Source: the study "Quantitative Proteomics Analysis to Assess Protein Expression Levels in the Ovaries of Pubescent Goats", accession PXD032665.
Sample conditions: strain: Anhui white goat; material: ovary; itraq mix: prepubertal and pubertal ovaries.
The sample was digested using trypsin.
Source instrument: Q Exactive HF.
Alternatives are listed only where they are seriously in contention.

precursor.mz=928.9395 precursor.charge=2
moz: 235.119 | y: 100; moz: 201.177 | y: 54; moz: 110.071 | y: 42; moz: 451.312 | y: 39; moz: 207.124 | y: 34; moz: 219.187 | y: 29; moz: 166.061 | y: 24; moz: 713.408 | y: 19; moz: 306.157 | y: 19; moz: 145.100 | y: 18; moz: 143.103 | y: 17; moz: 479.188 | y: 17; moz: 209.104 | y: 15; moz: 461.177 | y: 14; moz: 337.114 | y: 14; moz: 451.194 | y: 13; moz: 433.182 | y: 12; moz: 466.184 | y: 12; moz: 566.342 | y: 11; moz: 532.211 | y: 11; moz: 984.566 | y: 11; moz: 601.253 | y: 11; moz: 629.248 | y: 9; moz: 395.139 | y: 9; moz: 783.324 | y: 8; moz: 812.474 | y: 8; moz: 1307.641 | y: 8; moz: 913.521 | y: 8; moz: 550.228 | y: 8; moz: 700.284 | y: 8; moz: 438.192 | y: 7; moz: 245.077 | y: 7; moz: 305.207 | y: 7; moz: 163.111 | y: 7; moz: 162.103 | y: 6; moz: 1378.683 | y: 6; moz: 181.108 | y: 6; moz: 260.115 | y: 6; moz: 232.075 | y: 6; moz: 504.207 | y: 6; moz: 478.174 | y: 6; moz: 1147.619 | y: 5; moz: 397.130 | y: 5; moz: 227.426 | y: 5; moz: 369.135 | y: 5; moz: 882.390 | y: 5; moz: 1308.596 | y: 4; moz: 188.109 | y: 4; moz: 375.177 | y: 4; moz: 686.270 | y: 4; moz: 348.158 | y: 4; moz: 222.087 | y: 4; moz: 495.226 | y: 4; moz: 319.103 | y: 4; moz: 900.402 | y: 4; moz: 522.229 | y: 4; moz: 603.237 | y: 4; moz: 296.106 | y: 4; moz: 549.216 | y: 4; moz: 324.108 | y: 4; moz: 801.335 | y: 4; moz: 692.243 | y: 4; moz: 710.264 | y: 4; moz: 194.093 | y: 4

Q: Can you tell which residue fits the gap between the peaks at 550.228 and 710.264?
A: The spacing comes out at 160.036. That corresponds to cysteine (C) with carbamidomethylation, residue mass 160.031.

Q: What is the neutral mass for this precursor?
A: First m/z − 1.00728, then × 2: 1855.864 Da.

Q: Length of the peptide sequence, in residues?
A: 13 residues long.

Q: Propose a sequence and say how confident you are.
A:
  EDPHAC(+57.02)YATVFDK(+304.21) | very high

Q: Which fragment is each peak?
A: 110.071 imm H | 245.077 b(2) | 305.207 cleaved tag | 451.312 y(1) | 461.177 b(4)-H2O | 466.184 internal-PHAC(+57.02) | 479.188 b(4) | 522.229 a(5) | 532.211 b(5)-H2O | 550.228 b(5) | 566.342 y(2) | 629.248 internal-PHAC(+57.02)Y | 692.243 b(6)-H2O | 700.284 internal-PHAC(+57.02)YA | 710.264 b(6) | 713.408 y(3) | 812.474 y(4) | 913.521 y(5) | 984.566 y(6) | 1147.619 y(7) | 1307.641 y(8) | 1378.683 y(9)

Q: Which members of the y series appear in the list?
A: y1, y2, y3, y4, y5, y6, y7, y8 and y9.

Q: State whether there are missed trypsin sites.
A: None present.

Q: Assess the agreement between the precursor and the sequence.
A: The error is -3.9 ppm relative to the theoretical m/z of 928.9432.